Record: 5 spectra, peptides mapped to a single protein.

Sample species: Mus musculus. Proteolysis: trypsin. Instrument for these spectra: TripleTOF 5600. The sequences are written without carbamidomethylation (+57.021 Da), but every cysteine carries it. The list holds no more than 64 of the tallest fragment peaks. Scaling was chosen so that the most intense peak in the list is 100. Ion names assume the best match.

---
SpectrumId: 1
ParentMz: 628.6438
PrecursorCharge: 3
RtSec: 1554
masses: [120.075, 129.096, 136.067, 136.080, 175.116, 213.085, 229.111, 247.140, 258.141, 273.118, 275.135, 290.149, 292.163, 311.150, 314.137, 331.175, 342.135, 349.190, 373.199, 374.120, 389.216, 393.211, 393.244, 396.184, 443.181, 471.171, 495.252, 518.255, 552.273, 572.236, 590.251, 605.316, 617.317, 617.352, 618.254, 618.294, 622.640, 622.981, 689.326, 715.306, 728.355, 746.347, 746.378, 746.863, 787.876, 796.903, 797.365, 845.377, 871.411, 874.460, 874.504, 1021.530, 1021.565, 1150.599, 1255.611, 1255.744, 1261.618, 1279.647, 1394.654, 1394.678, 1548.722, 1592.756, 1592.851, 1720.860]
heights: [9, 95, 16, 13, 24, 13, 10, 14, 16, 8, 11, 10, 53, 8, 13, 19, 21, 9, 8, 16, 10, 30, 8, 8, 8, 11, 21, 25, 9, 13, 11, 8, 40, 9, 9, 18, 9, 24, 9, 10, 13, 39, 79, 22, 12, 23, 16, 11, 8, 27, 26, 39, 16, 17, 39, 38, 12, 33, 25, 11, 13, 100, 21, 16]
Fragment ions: {"175.116": "y1+ +R", "290.149": "y2+ +D", "389.216": "y3+ +V", "518.255": "y4+ +E", "617.317": "y5+ +V", "746.378": "y6+ +E", "874.460": "y7+ +K", "1021.530": "y8+ +F", "1394.654": "y11+ +DEE", "746.347": "y12++ +P", "1592.756": "y13+ +T", "1720.860": "y14+ +K", "292.163": "b2+ +YK", "393.211": "b3+ +T", "273.118": "y2-NH3+", "728.355": "y6-H2O+", "1261.618": "y10-H2O+", "689.326": "y11-NH3++", "787.876": "y13-H2O++", "275.135": "b2-NH3+", "845.377": "b7-H2O+", "622.640": "prec-H2O+++", "213.085": "int PD", "314.137": "int TPD", "374.120": "int DEE", "471.171": "int PDEE"}
Peptide call: YKTPDEEFKEVEVDR (99%)

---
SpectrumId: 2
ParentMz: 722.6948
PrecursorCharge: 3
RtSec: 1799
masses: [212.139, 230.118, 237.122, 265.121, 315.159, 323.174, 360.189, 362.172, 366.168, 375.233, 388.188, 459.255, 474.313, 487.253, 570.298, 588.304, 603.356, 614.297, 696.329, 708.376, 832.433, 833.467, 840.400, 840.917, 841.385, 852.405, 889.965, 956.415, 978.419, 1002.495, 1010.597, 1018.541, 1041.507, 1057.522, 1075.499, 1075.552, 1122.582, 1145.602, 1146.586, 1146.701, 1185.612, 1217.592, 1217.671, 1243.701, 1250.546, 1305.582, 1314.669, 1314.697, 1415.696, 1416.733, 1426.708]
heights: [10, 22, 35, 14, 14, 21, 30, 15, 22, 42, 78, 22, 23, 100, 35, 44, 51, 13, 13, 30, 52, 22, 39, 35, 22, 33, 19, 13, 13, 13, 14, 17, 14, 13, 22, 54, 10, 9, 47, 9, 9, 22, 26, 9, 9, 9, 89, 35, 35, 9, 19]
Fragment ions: {"375.233": "y3+ +TVR", "603.356": "y5+ +EV", "1075.552": "y10+", "1146.586": "y11+ +A", "1217.592": "y12+ +A", "1314.669": "y13+ +P", "1415.696": "y14+ +T", "840.400": "y16++ +TY", "889.965": "y17++ +V", "388.188": "b3+ +[-17.0265]-QYL", "487.253": "b4+ +V", "588.304": "b5+ +T", "852.405": "b7+ +YT", "1057.522": "y10-H2O+", "570.298": "b5-H2O+", "1002.495": "b9-H2O+", "360.189": "a3+", "237.122": "int TY-CO", "265.121": "int TY", "362.172": "int YTP", "366.168": "int TYT"}
Peptide call: [-17.0265]-QYLVTYTPAAGGETQEVTVR (99%)

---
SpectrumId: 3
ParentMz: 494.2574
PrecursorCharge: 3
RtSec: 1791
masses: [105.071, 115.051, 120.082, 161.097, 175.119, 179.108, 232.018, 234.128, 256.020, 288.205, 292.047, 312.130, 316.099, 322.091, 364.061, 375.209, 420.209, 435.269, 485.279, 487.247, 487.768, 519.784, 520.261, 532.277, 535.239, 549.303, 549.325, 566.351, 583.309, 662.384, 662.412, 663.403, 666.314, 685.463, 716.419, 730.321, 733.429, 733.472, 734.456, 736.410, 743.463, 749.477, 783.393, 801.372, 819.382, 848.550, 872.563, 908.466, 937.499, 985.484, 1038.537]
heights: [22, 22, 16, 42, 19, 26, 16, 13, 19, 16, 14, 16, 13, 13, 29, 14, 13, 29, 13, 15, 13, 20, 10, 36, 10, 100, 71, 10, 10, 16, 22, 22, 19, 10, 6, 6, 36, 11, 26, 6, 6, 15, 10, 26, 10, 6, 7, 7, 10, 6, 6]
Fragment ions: {"175.119": "y1+ +R", "288.205": "y2+ +I", "435.269": "y3+ +F", "549.325": "y4+ +N", "662.412": "y5+ +L", "733.429": "y6+ +A", "937.499": "y8+ +GM[+15.9949]", "1038.537": "y9+ +T", "519.784": "y9++", "115.051": "b2+ +GG", "819.382": "b9+", "532.277": "y4-NH3+", "716.419": "y6-NH3+", "312.130": "b4-H2O+", "730.321": "b8-H2O+", "801.372": "b9-H2O+", "120.082": "immonium F"}
Peptide call: GGNTLTGM[+15.9949]ALNFIR (99%)

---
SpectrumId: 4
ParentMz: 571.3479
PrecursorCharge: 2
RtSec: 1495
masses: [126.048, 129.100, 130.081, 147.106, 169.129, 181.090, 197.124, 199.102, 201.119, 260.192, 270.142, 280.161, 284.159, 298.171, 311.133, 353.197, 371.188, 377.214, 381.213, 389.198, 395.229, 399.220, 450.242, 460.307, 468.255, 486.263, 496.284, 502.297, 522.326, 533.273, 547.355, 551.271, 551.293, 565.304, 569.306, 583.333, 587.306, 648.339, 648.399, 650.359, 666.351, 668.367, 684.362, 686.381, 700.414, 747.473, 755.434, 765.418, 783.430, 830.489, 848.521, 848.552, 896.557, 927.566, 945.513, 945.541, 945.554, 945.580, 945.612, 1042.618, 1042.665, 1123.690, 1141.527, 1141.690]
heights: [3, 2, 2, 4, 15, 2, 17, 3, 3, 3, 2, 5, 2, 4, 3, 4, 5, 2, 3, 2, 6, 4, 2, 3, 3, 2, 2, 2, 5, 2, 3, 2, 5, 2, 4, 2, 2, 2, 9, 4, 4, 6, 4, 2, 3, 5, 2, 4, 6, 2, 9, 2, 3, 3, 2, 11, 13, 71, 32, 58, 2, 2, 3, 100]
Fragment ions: {"260.192": "y2+ +LK", "460.307": "y4+ +TV", "547.355": "y5+ +S", "648.399": "y6+ +T", "747.473": "y7+ +V", "848.521": "y8+ +T", "945.554": "y9+ +P", "1042.618": "y10+ +P", "395.229": "b4+", "783.430": "b8+", "830.489": "y8-H2O+", "927.566": "y9-H2O+", "377.214": "b4-H2O+", "765.418": "b8-H2O+", "755.434": "a8+", "1141.690": "prec+", "587.306": "int PTVTST"}
Peptide call: VPPTVTSTVLK (99%)

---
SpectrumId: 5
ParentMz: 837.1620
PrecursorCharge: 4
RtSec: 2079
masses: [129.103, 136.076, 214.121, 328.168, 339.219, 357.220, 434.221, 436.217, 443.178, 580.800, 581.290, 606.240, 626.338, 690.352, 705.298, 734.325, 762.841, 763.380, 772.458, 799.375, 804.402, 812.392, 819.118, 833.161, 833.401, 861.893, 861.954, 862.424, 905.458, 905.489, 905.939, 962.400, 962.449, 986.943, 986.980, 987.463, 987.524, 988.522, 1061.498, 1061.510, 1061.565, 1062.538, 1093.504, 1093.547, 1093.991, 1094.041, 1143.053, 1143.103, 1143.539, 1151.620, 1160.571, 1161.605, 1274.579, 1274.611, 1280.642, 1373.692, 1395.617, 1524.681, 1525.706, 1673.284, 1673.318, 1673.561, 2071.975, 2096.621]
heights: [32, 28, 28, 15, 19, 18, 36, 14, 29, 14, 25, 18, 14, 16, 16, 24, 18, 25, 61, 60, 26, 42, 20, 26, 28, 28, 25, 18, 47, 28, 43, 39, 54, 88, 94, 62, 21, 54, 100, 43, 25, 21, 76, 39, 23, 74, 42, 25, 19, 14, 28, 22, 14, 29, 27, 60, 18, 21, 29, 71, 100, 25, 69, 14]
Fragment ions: {"434.221": "y4+", "772.458": "y7+ +PLK", "988.522": "y9+ +SE", "1280.642": "y11+ +EY", "1524.681": "y13+ +ED", "905.458": "y16++ +SVV", "986.980": "y17++ +Y", "2071.975": "y18+ +V", "1093.547": "y19++ +N", "1143.053": "y20++ +V", "357.220": "b3+ +DLK", "799.375": "b7+", "962.449": "b8+ +Y", "1061.510": "b9+ +V", "1160.571": "b10+ +V", "580.800": "b10++", "1274.611": "b11+ +N", "1373.692": "b12+ +V", "812.392": "b14++ +YS", "129.103": "y1-H2O+", "1143.539": "b10-NH3+", "1673.318": "prec++", "443.178": "int PETD", "606.240": "int PETDY", "136.076": "immonium Y", "1094.041": "y19++ isotope"}
Peptide call: DLKPETDYVVNVYSVVEDEYSEPLKGTEK (99%)

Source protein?
Collagen alpha-1(XII) chain (Col12a1, Q60847).